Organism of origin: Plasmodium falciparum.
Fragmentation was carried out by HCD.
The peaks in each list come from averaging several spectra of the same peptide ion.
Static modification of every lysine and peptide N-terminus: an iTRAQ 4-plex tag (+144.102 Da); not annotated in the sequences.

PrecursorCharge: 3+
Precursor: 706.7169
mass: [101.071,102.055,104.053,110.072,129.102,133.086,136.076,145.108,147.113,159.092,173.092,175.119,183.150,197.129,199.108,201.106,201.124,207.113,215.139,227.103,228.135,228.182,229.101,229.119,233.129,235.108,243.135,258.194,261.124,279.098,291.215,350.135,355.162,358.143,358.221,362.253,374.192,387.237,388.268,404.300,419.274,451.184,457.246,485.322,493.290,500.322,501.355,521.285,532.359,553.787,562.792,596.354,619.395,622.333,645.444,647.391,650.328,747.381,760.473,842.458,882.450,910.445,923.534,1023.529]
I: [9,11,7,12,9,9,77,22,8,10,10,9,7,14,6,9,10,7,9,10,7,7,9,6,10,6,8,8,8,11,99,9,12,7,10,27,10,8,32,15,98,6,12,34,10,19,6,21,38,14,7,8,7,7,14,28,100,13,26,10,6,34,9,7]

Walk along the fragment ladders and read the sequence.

The precursor at m/z 706.7169 with charge 3+ has a neutral mass of 2117.129 Da.

Start at 19.018 (water plus a proton) and follow the y series from the C-terminus:
y1 291.215: +272.197 = K(+144.10)
y2 362.253: +71.038 = A
y3 419.274: +57.021 = G
y4 532.359: +113.085 = L/I
y5 645.444: +113.085 = L/I
y6 760.473: +115.029 = D
y7 923.534: +163.061 = Y
MH+ minus the last y ion: 1194.60 = a gap (residues unknown)

b ions: N-terminus first, starting mass one proton (1.007):
b2 358.221: +357.214 = a mass that would fit G + R, or N + V, after taking off the terminal +144.10
b3 521.285: +163.064 = Y
b4 650.328: +129.043 = E
b5 747.381: +97.053 = P
b6 910.445: +163.064 = Y
b7 1023.529: +113.084 = L/I

Across the two ladders, b 1023.529 to the complement of y 923.534: 172.08 = a mass that would fit A + T

These singly charged ions give only part of the sequence: {357.214}YEPYL{172.08}YDLLGAK. Mass does not tell L from I, so L stands for either.

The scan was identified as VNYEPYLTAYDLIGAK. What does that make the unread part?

[+144.1021]-VN weighs 357.213, for the gap of 357.214.
TA weighs 172.085, for the gap of 172.08.
Its calculated mass is 2117.129 Da, and the precursor gives 2117.129.

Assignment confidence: 99%
Assigned peaks: imm(E) = 102.055 | imm(Y) = 136.076 | cleaved tag = 145.108 | int TA = 173.092 | int LT-H2O = 197.129 | int EP-CO = 199.108 | int DL-CO = 201.124 | int AY-CO = 207.113 | int LT = 215.139 | int EP = 227.103 | int DL = 229.119 | int PY-CO = 233.129 | int AY = 235.108 | int PY = 261.124 | int YD = 279.098 | y_1 = 291.215 | int AYD = 350.135 | b_2 = 358.221 | y_2 = 362.253 | y_3 = 419.274 | int TAYD = 451.184 | a_3 = 493.290 | b_3 = 521.285 | y_4 = 532.359 | a_4 = 622.333 | y_5 = 645.444 | b_4 = 650.328 | b_5 = 747.381 | y_6 = 760.473 | a_6 = 882.450 | b_6 = 910.445 | y_7 = 923.534 | b_7 = 1023.529